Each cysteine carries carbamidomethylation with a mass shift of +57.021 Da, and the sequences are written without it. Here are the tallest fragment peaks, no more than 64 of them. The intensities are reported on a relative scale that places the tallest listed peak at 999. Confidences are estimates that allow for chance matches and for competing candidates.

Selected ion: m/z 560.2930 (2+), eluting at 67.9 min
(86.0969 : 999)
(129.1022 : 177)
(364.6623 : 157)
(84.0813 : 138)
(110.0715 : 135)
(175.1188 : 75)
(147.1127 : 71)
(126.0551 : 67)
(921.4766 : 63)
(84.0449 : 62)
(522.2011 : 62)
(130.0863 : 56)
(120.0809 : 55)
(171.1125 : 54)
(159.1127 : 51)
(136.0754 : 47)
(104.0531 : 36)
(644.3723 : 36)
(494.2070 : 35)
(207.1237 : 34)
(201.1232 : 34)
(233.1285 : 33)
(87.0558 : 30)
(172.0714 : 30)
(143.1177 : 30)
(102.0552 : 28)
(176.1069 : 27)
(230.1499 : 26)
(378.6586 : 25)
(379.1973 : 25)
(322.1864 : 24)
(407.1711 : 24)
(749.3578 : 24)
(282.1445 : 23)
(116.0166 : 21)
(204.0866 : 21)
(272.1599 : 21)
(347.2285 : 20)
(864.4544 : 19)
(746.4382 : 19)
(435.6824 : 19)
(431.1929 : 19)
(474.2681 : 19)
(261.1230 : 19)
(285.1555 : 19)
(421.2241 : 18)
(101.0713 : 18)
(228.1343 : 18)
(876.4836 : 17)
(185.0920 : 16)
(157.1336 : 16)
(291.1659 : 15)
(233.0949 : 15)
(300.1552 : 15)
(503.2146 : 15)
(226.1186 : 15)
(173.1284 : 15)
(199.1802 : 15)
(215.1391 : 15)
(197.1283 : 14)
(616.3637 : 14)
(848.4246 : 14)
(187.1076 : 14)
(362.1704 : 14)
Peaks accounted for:
mz,ion
86.0969,imm L/I
175.1188,y1
272.1599,b3
749.3578,y6
848.4246,y7
Call: TGLVTTAWDR
Posterior probability: 90%
Modifications: none
Molecular formula: C49H78N14O16
Backbone bonds with an ion: 3 of 9
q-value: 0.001
Order not shown by the fragments: T1-L3, T5-D9

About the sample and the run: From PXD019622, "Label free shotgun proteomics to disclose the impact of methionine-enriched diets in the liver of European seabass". Biological source: Dicentrarchus labrax. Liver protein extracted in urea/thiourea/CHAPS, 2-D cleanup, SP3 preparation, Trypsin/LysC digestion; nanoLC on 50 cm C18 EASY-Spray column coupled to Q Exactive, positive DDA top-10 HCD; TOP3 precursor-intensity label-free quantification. Sample details: material: liver; time: 85 days of feeding. The peptides result from digestion with trypsin. Analysis was carried out on Q Exactive.